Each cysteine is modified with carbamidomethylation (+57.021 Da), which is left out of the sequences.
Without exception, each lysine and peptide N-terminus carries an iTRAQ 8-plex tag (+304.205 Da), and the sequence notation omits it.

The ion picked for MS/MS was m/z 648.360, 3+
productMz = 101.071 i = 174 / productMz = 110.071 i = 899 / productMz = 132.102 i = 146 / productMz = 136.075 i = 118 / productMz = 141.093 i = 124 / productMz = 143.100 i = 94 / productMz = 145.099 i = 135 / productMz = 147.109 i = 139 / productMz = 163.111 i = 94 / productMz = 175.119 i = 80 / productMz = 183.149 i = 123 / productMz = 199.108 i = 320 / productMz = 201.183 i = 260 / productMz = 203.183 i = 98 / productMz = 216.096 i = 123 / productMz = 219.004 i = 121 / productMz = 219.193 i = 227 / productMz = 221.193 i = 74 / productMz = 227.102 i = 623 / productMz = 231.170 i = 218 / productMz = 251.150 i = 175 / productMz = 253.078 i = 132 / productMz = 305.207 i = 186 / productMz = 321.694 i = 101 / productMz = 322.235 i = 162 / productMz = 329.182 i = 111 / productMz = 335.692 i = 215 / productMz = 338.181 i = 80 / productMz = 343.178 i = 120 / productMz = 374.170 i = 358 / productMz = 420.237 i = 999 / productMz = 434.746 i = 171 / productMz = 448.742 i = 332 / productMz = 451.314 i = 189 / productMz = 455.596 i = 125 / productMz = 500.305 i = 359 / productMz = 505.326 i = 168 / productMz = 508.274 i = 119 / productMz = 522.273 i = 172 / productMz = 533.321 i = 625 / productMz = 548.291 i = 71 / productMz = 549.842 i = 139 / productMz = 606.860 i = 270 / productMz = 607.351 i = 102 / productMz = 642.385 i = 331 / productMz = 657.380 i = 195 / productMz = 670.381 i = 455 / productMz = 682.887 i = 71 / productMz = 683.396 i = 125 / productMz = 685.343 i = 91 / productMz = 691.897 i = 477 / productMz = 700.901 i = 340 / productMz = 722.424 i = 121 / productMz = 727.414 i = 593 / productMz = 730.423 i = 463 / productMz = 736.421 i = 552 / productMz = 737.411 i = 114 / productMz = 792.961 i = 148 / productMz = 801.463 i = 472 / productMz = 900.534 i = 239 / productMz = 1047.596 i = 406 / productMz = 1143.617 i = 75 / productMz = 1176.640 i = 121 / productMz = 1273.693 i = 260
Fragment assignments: 110.071 H immonium, 132.102 y1, 199.108 int. PT, 227.102 int. PE, 251.150 int. LH, 335.692 b3++, 374.170 int. PEF, 420.237 b1, 448.742 b5++, 505.326 a2, 522.273 b6++, 533.321 b2, 642.385 a3, 670.381 b3, 730.423 y6, 801.463 y7, 900.534 y8, 1047.596 y9, 1176.640 y10, 1273.693 y11
Candidate: DLHPEFVAPTRPFL
How sure: 0.99
Mods: only the fixed ones
Elemental formula: C85[13C]7H139N22[15N]O23
Calculated monoisotopic mass: 1942.0619 Da
Matched intensity: 51%
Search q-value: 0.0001
From protein: Asparagine--tRNA ligase, cytoplasmic (C7M84_014166, A0A423SUA7)
Position in protein: 388-401
Residues the ladder does not order: P9-F13

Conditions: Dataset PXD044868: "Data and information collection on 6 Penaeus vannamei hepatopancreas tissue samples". The sample material stems from Penaeus vannamei. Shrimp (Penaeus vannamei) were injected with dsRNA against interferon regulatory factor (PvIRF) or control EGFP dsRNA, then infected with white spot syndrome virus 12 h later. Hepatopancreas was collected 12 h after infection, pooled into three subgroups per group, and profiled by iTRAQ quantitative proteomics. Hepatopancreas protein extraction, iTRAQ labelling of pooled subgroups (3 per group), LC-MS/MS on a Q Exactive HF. Sample conditions: material: hepatopancreas; treatment: white spot syndrome virus infection; time: 12 h post infection. Enzyme used for proteolysis: trypsin. Mass spectrometer used: Q Exactive HF.